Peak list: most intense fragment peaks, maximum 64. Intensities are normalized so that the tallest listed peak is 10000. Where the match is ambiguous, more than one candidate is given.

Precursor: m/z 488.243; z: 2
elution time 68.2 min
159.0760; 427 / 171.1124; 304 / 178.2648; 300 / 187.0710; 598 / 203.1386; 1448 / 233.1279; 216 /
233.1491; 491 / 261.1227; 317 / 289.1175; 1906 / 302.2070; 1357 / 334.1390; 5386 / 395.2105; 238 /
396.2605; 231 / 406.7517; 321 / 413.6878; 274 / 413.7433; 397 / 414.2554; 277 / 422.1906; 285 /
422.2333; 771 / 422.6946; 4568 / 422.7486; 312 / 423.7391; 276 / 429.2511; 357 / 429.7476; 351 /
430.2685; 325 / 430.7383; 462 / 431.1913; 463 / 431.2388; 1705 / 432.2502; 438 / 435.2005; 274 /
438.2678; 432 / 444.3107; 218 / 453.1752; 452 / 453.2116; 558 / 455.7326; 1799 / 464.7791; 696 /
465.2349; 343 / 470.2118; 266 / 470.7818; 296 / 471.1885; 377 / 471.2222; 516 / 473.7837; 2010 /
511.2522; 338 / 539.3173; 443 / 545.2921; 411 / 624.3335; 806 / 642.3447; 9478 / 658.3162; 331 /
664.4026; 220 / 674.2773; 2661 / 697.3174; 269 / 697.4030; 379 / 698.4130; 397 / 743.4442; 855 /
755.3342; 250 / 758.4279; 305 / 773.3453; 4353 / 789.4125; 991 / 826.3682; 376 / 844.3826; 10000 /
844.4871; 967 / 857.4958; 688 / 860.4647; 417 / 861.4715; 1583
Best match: DAFPDQVAI (almost certain)
Mods: none; Molecular formula: C44H66N10O15; Calculated mass: 974.4709 Da; Protein's organism: Homo sapiens; Neutral mass: 974.471 Da
Marked peaks: 159.0760 = a2, 171.1124 = internal-VA, 187.0710 = b2, 203.1386 = y2, 302.2070 = y3, 334.1390 = b3, 430.2685 = y4, 431.1913 = b4, 511.2522 = internal-PDQVA, 545.2921 = y5, 624.3335 = y6-H2O, 642.3447 = y6, 674.2773 = b6, 755.3342 = b7-H2O, 773.3453 = b7, 789.4125 = y7, 826.3682 = b8-H2O, 844.3826 = b8

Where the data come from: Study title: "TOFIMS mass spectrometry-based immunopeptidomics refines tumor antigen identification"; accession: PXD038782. organism=Homo sapiens. Recorded for this sample: extract: HLA ligand immunoaffinity purification; method: Orbitrap Fusion Lumos DDA. Protease treatment was omitted before the peptides were measured. Fragmentation technique: CID.